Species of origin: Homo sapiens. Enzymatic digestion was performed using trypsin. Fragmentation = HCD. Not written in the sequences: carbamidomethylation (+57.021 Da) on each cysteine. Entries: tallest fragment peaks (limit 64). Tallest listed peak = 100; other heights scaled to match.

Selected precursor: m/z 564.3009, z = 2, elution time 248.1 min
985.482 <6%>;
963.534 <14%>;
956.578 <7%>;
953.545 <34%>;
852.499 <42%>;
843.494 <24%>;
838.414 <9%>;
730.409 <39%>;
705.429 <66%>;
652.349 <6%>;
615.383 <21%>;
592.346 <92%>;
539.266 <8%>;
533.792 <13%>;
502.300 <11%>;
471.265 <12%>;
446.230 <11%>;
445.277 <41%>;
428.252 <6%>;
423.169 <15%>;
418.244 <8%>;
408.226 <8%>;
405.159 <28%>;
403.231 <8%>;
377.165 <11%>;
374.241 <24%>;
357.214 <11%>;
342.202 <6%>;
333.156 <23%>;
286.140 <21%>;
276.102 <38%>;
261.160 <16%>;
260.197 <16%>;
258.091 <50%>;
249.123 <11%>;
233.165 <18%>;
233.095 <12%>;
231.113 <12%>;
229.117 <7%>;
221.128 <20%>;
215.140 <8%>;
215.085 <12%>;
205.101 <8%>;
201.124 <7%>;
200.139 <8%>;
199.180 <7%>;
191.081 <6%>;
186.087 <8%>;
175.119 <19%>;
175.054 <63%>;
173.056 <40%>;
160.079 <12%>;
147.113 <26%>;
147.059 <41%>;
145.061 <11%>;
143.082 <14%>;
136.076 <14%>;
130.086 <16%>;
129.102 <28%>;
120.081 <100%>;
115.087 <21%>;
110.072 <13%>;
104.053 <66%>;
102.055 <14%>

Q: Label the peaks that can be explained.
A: [(104.053, "M immonium"), (120.081, "F immonium"), (129.102, "y1-H2O"), (130.086, "y1-NH3"), (147.059, "a1"), (147.113, "y1"), (175.054, "b1"), (186.087, "internal AN"), (221.128, "internal TF-CO"), (231.113, "internal TF-H2O"), (233.165, "internal FL-CO"), (249.123, "internal TF"), (258.091, "b2-H2O"), (260.197, "y2"), (261.160, "internal FL"), (276.102, "b2"), (333.156, "internal FAN"), (357.214, "y3-NH3"), (374.241, "y3"), (405.159, "b3-H2O"), (408.226, "internal FLF"), (418.244, "y7-NH3^2"), (423.169, "b3"), (428.252, "y4-NH3"), (445.277, "y4"), (592.346, "y5"), (705.429, "y6"), (852.499, "y7"), (953.545, "y8")]

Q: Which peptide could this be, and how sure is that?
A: [+43.0058]-MTFLFANLK [99%]

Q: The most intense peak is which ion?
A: mz=120.081; ion=F immonium; description=the immonium ion of phenylalanine

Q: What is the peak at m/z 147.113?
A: The identity of the m/z 147.113 peak is y1: the last residue (K), charge 1+.